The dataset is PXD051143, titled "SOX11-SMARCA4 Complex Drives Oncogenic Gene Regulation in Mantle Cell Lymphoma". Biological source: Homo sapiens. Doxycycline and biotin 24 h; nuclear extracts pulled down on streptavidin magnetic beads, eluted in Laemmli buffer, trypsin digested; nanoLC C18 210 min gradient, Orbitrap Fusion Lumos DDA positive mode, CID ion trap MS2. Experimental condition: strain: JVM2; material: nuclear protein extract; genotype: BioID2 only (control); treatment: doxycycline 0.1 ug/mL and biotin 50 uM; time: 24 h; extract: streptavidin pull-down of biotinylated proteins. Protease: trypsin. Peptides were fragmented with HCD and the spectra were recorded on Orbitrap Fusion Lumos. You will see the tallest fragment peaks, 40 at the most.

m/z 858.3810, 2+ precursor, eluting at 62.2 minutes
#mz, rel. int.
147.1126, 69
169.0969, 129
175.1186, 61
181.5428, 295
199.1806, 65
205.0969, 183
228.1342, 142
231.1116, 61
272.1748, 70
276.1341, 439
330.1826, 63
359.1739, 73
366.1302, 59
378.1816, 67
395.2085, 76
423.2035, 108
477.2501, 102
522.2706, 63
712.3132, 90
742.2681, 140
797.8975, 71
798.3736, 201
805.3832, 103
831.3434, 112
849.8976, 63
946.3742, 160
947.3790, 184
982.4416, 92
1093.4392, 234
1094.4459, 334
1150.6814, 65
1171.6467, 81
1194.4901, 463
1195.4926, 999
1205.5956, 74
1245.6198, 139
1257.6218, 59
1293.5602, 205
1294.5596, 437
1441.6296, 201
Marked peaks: y1 at 147.11 | y7 at 831.34 | y8 at 946.37 | y9 at 1093.44 | y10 at 1194.49 | y11 at 1293.56 | b2 at 205.10 | b3 at 276.13 | b4 at 423.20 | b5 at 522.27 | a4 at 395.21 | y8 iso1 at 947.38
Top candidate: GFAFVTFDDH[+15.9949]DSVDK (65%)